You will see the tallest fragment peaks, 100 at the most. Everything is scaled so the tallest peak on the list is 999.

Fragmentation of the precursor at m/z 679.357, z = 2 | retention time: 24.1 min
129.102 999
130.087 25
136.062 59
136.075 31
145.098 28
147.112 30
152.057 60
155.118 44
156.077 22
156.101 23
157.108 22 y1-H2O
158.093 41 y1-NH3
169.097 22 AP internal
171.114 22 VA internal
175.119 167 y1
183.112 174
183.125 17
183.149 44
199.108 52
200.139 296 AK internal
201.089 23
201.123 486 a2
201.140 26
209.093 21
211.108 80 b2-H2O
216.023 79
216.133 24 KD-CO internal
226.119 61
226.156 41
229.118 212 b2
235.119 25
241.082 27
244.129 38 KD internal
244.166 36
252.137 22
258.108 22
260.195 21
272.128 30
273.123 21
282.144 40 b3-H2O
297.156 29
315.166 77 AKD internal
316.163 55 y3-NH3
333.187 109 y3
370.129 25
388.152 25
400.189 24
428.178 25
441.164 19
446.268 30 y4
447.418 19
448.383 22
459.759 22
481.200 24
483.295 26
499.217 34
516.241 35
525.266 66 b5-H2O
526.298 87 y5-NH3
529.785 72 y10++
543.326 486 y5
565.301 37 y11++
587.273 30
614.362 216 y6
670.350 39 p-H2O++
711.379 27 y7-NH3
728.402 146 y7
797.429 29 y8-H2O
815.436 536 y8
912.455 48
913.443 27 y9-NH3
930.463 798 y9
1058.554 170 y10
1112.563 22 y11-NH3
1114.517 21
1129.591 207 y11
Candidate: EVAKDSNAPIGTR, confident
Mods: none
Calculated monoisotopic mass: 1356.6997 Da
Bonds covered: 10 of 12
Measured neutral mass: 1356.699 Da
Order not shown by the fragments: E1-V2, G11-T12

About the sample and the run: The sample: material: conidial surface peptides (trypsin shaving); medium: potato dextrose agar. Digest: trypsin. Spectra were acquired on Q Exactive HF.